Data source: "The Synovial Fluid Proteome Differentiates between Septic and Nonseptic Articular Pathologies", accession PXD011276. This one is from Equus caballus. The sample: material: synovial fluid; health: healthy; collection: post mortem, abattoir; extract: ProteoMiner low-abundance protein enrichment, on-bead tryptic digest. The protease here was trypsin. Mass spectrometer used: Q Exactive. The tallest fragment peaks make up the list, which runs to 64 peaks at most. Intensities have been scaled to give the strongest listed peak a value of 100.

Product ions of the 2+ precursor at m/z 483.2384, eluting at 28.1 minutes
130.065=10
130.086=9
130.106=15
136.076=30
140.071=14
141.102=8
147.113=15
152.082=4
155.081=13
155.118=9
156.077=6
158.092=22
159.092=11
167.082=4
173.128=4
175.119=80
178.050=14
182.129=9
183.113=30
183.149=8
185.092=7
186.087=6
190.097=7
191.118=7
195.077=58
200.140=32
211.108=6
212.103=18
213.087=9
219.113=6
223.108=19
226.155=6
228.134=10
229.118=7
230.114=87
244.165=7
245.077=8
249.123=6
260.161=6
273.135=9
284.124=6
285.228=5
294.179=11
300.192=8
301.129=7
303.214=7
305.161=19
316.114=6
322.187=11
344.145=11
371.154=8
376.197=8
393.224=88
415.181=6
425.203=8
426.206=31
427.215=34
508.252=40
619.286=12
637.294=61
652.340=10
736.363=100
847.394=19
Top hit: TQVEDAFR
Confidence in the match: 99%
Elemental formula: C41H64N12O15; Error: +0.9 ppm; Matched intensity: 59%; Bonds covered: 6 of 7
Annotation:
130.065=10 = unknown
130.086=9 = unknown
130.106=15 = unknown
136.076=30 = unknown
140.071=14 = unknown
141.102=8 = unknown
147.113=15 = unknown
152.082=4 = unknown
155.081=13 = unknown
155.118=9 = unknown
156.077=6 = unknown
158.092=22 = y1-NH3
159.092=11 = unknown
167.082=4 = unknown
173.128=4 = unknown
175.119=80 = y1
178.050=14 = unknown
182.129=9 = unknown
183.113=30 = unknown
183.149=8 = unknown
185.092=7 = unknown
186.087=6 = unknown
190.097=7 = unknown
191.118=7 = internal AF-CO
195.077=58 = unknown
200.140=32 = internal QV-CO
211.108=6 = internal VE-H2O
212.103=18 = b2-H2O
213.087=9 = b2-NH3
219.113=6 = internal AF
223.108=19 = unknown
226.155=6 = unknown
228.134=10 = internal QV
229.118=7 = internal VE
230.114=87 = b2
244.165=7 = unknown
245.077=8 = internal ED
249.123=6 = unknown
260.161=6 = unknown
273.135=9 = unknown
284.124=6 = unknown
285.228=5 = unknown
294.179=11 = unknown
300.192=8 = unknown
301.129=7 = unknown
303.214=7 = unknown
305.161=19 = y2-NH3
316.114=6 = internal EDA
322.187=11 = y2
344.145=11 = internal VED
371.154=8 = unknown
376.197=8 = y3-NH3
393.224=88 = y3
415.181=6 = internal VEDA
425.203=8 = unknown
426.206=31 = unknown
427.215=34 = unknown
508.252=40 = y4
619.286=12 = y5-H2O
637.294=61 = y5
652.340=10 = unknown
736.363=100 = y6
847.394=19 = y7-NH3